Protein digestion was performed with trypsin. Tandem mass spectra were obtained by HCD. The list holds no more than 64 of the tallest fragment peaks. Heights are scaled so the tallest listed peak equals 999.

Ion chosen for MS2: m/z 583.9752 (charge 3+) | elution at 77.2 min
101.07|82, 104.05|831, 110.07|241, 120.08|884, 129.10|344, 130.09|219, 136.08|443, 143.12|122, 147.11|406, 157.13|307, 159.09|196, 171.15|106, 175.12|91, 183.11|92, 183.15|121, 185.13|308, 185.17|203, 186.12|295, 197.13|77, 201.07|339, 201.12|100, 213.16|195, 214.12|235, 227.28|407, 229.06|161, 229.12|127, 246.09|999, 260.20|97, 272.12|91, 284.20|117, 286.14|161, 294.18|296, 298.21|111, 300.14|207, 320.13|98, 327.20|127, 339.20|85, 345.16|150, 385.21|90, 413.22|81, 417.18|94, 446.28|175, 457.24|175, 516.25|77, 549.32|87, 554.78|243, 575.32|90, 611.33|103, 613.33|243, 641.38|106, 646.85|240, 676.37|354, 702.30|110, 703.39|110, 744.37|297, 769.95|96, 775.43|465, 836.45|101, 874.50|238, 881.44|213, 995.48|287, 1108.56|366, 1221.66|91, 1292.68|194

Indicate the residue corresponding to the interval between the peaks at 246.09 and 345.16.
The spacing comes out at 99.07. That corresponds to valine (V), residue mass 99.07.

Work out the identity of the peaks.
  147.11 y(1)
  294.18 y(2)
  457.24 y(3)
  613.33 y(5)
  744.37 y(6)
  881.44 y(7)
  995.48 y(8)
  1108.56 y(9)
  554.78 y(9)++
  1221.66 y(10)
  611.33 y(10)++
  1292.68 y(11)
  646.85 y(11)++
  703.39 y(12)++
  246.09 b(2)
  345.16 b(3)
  129.10 y(1)-H2O
  130.09 y(1)-NH3
  229.06 b(2)-NH3
  157.13 internal IA-CO
  185.13 internal IA
  185.17 internal VI-CO
  186.12 internal NV-CO
  213.16 internal VI
  214.12 internal NV
  284.20 internal VIA
  298.21 internal IAI
  327.20 internal NVI
  104.05 immonium M
  110.07 immonium H
  120.08 immonium F
  136.08 immonium Y

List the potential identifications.
MNVIAILNHMGVYFK
P(correct): 0.90
Likely co-fragmented peptide: IDGVFGDTAVVTEWLK (3+, m/z 583.97): b(2) 229.12, y(2) 260.20, b(3) 286.14, b(4) 385.21, y(3) 446.28, y(4) 575.32, y(5) 676.37, y(6) 775.43, y(7) 874.50